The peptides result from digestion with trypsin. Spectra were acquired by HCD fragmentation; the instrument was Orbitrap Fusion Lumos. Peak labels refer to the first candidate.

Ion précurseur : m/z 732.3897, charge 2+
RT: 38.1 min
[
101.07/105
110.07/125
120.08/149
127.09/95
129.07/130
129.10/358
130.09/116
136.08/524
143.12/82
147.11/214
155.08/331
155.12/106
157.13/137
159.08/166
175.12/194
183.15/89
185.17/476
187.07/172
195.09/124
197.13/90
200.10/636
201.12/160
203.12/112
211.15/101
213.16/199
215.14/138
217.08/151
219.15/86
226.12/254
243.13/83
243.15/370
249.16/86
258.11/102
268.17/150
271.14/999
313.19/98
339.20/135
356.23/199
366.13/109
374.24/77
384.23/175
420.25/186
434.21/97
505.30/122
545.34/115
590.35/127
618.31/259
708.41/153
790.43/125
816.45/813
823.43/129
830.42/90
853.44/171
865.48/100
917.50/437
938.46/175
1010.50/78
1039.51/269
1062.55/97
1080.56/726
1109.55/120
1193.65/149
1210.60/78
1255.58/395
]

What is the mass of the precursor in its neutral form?
Applying (m/z − 1.00728) × 2 yields 1462.765 Da.

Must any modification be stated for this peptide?
No, none to report.

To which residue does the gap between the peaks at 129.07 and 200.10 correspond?
The gap equals 71.03 and corresponds to alanine (A), which has a residue mass of 71.04.

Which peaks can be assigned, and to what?
y1: 147.11
y4: 420.25
y6: 590.35
y8: 816.45
y9: 917.50
y10: 1080.56
y11: 1193.65
b2: 129.07
b3: 200.10
b4: 271.14
b5: 384.23
y1-H2O: 129.10
y1-NH3: 130.09
y10-H2O: 1062.55
a2: 101.07
a4: 243.15
a5: 356.23
internal EG-CO: 159.08
internal EG: 187.07
internal IS: 201.12
imm(Y): 136.08

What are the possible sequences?
1. GAAAIYTPEGISSVK - 0.99